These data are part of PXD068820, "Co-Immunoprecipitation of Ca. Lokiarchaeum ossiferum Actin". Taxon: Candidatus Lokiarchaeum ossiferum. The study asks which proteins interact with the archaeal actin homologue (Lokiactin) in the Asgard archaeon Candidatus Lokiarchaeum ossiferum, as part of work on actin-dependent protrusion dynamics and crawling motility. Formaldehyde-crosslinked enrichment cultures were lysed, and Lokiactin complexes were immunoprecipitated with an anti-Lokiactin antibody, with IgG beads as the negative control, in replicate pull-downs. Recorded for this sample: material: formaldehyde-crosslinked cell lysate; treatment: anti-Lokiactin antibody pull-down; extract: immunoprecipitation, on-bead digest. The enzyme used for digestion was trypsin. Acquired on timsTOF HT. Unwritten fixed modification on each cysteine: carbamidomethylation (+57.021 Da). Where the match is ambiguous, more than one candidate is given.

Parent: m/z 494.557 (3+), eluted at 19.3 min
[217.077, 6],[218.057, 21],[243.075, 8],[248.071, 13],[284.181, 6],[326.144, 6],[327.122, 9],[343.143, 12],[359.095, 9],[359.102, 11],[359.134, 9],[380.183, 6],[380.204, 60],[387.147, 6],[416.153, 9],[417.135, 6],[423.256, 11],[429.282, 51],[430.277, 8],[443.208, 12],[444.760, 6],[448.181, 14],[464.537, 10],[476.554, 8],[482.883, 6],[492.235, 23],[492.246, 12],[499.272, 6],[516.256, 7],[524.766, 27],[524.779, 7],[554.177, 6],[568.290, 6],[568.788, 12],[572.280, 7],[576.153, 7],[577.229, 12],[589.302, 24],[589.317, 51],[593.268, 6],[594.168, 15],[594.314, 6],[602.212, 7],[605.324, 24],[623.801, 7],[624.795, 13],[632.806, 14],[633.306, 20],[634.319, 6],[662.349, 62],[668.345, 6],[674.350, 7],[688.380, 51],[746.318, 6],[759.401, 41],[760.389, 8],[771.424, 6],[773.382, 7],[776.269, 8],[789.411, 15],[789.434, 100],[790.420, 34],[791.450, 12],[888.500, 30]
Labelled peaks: 429.282 y4 | 589.317 y5 +C | 688.380 y6 +V | 789.434 y7 +T | 888.500 y8 +V | 444.760 y8 2+ | 524.766 y9 2+ +C | 568.290 y10 2+ +S | 632.806 y11 2+ +E | 218.057 b2 +GC | 594.168 b5 +ESC | 572.280 y5-NH3 | 771.424 y7-H2O | 516.256 y9-NH3 2+ | 623.801 y11-H2O 2+ | 576.153 b5-H2O | 776.269 b7-H2O | 443.208 int(CPGK) | 633.306 y11 2+ 13C
Possible peptides:
#1 GCESCVTVCPGKK, very high
PTMs: only the fixed ones; Molecular formula: C58H100N18O21S3; Calculated mass: 1480.6473 Da; Explained intensity: 43%; Protein match: pyruvate synthase (NEF87_002875, A0ABY6HSU5); Protein positions: 297-309; Neutral mass: 1480.649 Da; Order not shown by the fragments: G1-C2, P10-K13
Likely also present: DDPGLSTER/2 at m/z 495.23, with 492.246 y4 | 605.324 y5 | 662.349 y6 | 759.401 y7